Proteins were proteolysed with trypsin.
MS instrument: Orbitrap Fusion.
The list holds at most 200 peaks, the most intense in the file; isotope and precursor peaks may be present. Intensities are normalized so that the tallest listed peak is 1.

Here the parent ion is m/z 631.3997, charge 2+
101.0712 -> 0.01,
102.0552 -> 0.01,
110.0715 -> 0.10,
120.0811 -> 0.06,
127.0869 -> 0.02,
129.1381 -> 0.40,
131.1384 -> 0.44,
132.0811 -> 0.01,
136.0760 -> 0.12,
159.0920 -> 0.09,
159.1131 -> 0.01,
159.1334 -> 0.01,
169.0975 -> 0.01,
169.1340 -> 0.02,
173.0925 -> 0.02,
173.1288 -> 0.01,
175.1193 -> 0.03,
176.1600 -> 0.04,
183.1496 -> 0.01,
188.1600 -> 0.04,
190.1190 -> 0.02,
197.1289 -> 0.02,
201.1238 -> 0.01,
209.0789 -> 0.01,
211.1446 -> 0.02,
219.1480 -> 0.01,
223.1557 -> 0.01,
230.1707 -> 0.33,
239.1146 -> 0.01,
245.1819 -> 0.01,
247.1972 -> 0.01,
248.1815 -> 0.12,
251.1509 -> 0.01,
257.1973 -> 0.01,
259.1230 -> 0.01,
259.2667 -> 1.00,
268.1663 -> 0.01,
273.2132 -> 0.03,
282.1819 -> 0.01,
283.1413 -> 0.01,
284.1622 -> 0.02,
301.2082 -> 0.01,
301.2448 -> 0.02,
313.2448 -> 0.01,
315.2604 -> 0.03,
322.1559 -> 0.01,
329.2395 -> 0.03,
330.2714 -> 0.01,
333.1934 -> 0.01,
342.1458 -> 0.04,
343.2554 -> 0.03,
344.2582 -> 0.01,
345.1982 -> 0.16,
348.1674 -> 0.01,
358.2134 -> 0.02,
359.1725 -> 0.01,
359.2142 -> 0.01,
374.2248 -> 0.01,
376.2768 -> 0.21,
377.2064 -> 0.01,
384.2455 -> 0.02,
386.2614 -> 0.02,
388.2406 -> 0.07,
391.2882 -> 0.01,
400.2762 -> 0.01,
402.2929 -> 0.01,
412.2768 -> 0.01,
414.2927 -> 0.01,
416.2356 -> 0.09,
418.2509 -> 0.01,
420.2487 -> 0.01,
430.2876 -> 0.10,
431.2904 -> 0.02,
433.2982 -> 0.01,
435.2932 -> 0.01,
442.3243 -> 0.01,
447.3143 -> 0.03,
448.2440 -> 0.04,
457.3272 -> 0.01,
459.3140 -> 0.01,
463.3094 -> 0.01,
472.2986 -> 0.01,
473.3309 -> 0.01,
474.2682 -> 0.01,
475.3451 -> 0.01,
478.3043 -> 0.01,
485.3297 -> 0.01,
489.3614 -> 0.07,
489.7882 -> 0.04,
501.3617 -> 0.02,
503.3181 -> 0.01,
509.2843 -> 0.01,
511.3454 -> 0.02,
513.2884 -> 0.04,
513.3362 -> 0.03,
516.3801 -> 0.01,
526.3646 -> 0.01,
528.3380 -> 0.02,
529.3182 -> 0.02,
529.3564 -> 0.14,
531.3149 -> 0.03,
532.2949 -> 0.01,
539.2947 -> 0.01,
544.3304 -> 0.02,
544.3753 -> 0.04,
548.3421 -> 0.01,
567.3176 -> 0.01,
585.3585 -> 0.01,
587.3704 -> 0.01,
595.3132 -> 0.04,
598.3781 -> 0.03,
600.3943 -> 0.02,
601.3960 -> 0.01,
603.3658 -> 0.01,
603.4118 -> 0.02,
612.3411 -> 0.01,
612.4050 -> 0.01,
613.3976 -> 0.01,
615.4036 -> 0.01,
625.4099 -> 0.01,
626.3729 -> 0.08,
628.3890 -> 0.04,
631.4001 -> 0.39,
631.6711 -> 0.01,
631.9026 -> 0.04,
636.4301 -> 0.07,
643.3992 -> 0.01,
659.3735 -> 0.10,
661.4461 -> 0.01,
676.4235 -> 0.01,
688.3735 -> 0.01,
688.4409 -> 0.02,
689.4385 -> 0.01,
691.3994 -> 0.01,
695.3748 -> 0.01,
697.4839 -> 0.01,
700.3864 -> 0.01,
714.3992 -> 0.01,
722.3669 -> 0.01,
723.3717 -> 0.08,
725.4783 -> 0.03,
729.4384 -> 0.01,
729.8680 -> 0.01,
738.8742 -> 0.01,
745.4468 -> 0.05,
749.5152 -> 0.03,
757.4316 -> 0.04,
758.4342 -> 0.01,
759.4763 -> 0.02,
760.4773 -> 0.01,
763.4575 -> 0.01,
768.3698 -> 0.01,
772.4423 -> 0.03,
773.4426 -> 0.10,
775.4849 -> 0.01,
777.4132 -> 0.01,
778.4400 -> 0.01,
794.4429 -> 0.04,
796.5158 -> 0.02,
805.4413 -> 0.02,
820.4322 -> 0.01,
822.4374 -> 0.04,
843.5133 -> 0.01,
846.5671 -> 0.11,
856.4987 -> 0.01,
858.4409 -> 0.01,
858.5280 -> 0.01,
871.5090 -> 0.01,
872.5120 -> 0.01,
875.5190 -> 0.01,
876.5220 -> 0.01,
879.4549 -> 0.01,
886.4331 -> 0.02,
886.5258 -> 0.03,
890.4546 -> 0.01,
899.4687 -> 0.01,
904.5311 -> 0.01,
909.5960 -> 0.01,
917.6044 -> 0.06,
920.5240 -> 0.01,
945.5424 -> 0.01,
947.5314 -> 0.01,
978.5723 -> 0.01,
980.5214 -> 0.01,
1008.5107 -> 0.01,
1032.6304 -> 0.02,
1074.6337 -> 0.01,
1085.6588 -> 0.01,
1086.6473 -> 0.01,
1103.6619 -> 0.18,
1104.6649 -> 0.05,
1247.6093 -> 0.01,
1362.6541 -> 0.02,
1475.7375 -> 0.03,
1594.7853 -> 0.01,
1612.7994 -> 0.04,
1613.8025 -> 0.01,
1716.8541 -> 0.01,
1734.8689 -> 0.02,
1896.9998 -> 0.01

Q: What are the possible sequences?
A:
- (+229.16)-DAPLFLK(+229.16) (firm, 99%)

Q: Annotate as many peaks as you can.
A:
imm(F): 120.0811
reporter ion: 129.1381
reporter ion: 131.1384
intact tag: 230.1707
internal APL: 282.1819
b1: 345.1982
internal PLF: 358.2134
internal PLF M+1: 359.2142
y1: 376.2768
a2: 388.2406
b2: 416.2356
y2: 489.3614
b3: 513.2884
a4: 598.3781
b4: 626.3729
parent++: 631.4001
parent++ M+1: 631.9026
y3: 636.4301
a5: 745.4468
y4: 749.5152
b5: 773.4426
y5: 846.5671
a6: 858.5280
b6: 886.5258
y6: 917.6044

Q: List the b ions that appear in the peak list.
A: b1, b2, b3, b4, b5 and b6.

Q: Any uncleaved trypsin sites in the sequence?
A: Zero.

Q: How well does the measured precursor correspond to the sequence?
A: m/z (calc) = 631.3997; error = +0.1 ppm.

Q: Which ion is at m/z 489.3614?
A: What appears at m/z 489.3614 is y2, namely the last 2 residues (LK), charge 1+.